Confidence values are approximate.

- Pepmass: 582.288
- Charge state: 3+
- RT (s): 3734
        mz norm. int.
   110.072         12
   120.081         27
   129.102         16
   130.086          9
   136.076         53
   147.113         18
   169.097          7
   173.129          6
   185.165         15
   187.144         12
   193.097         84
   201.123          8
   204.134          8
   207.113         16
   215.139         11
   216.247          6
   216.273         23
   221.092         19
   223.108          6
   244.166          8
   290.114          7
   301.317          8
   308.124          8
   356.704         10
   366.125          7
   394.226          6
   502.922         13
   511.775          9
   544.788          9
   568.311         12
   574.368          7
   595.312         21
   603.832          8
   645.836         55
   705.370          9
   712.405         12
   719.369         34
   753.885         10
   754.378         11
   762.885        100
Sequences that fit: {"GYSFTTTAEREIVRD": "probable, 90%"}
Elemental formula: C75H117N21O27 | Calculated monoisotopic mass: 1743.8428 Da | Measured neutral mass: 1743.842 Da
Labelled peaks: 762.885 y(13)++, 193.097 a(2), 645.836 y(11)++, 136.076 immonium Y, 719.369 y(12)++, 120.081 immonium F, 595.312 y(10)++, 221.092 b(2), 754.378 y(13)-NH3++, 753.885 y(13)-H2O++, 544.788 y(9)++, 308.124 b(3), 290.114 b(3)-H2O, 394.226 y(6)++

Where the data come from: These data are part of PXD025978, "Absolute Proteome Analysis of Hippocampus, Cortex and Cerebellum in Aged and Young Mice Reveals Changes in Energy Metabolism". Sample species: Mus musculus. The sample: strain: C57BL/10J; extract: SDS lysate, MED FASP LysC and trypsin digest. The digest was prepared with trypsin. How were the spectra acquired? On Q Exactive HF, using HCD.